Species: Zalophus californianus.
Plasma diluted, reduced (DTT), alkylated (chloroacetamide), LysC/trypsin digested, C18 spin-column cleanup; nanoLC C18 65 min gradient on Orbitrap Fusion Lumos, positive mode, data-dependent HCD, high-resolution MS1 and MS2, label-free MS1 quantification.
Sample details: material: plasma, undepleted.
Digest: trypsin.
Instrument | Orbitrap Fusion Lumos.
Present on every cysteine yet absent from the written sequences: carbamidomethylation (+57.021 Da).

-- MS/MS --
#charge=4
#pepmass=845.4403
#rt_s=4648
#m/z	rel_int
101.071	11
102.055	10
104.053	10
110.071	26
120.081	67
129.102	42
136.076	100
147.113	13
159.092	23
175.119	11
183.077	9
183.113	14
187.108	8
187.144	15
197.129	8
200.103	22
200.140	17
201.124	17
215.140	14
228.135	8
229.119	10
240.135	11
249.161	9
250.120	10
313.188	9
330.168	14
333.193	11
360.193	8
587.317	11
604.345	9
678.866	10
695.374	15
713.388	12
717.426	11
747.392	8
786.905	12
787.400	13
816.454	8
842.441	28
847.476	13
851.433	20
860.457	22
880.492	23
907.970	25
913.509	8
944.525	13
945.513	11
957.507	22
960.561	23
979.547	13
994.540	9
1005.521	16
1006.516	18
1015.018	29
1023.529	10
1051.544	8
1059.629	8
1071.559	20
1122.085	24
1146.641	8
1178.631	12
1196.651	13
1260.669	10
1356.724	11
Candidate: QVDLGSLFYLTLDVLETDCHVLTRKEWK 99%
Monoisotopic mass: 3377.7330 Da; Precursor mass error: -0.3 ppm; Organism: Zalophus californianus
Fragment matches: 136.076: imm Y, 120.081: imm F, 129.102: y1-H2O, 1015.018: y16++, 842.441: b8-H2O, 110.071: imm H, 907.970: y14++, 1122.085: y18++, 159.092: imm W, 960.561: y7, 957.507: y15++, 860.457: b8, 1071.559: y17++, 851.433: y13++, 1006.516: y16-NH3++, 200.140: a2, 201.124: SL internal, 1005.521: b9-H2O, 187.144: LT-CO internal, 695.374: b7-H2O, 183.113: SL-H2O internal, 330.168: TLD internal, 215.140: LT internal, 147.113: y1, 787.400: y12++ iso1, 847.476: y6, 713.388: b7, 1178.631: y19++, 786.905: y12++, 333.193: y2, 101.071: a1, 1356.724: y10, 678.866: y10++, 102.055: imm E, 229.119: DL internal, 1023.529: b9, 228.135: b2, 1059.629: y8, 197.129: LT-H2O internal